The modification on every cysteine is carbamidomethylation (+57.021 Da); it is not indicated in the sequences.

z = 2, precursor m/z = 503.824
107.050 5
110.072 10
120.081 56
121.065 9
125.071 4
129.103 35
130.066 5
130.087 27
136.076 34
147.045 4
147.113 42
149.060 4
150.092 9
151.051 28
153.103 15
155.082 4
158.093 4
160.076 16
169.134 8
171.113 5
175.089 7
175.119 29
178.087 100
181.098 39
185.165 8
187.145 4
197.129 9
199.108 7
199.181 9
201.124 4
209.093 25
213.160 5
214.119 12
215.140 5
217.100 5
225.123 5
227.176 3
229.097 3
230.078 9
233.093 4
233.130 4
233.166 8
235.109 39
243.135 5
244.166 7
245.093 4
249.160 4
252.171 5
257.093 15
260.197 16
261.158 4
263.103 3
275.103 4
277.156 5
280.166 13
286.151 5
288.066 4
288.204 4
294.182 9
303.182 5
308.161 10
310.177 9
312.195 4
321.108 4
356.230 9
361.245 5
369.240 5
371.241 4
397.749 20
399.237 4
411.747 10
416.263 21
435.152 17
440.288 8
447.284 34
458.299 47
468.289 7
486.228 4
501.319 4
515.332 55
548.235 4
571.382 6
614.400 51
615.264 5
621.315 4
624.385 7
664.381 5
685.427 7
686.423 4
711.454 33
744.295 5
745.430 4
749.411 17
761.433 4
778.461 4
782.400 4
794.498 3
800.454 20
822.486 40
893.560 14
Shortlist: {"LVT(-h2o)PVVLQR": 0.90}
Formula: C47H83N13O11; Calculated mass: 1005.6335 Da; Explained intensity: 25%; Bonds covered: 8 of 8; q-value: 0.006; Taxon: Bombyx mori; Order taken from the database: none
Identified fragments: 515.332 (y4); 614.400 (y5); 447.284 (y8 2+); 711.454 (y6); 175.119 (y1); 416.263 (y3); 397.749 (y7 2+); 893.560 (y8); 280.166 (int. VT(-h2o)P); 356.230 (y6 2+); 440.288 (int. VVLQ); 185.165 (a2); 303.182 (y2); 286.151 (y2-NH3); 213.160 (b2); 158.093 (y1-NH3); 399.237 (y3-NH3); 794.498 (y7)

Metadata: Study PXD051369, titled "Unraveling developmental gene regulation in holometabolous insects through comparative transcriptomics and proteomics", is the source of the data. Species sampled: Bombyx mori. Sample details: material: whole animal; time: pupa, day 3 post-pupation; stage: pupa. Proteins were proteolysed with trypsin. Data were collected with HCD fragmentation on Orbitrap Exploris 480.